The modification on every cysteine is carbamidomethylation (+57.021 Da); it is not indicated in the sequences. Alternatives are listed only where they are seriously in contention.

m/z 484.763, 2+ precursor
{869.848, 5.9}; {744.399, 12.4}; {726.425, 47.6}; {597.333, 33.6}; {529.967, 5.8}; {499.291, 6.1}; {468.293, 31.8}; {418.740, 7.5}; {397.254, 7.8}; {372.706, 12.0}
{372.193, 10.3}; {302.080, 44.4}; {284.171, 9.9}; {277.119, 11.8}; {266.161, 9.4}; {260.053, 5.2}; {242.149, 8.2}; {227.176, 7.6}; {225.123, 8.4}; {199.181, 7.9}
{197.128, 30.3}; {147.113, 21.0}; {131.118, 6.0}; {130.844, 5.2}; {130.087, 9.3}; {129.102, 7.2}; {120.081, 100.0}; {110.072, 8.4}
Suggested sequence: [-17.0265]-QLFEALHK - 99%
Theoretical neutral mass: 967.5127 Da
Bonds covered: 6 of 7
Fragment assignments: 120.081: F immonium, 597.333: y5, 468.293: y4, 197.128: a2, 147.113: y1, 744.399: y6, 372.706: y6²⁺, 277.119: internal-FE, 372.193: b3, 284.171: y2, 266.161: y2-H2O, 130.087: y1-NH3, 110.072: H immonium, 225.123: b2, 397.254: y3, 129.102: y1-H2O

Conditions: Digest: trypsin. The spectra come from Q Exactive HF, and fragmentation was by HCD.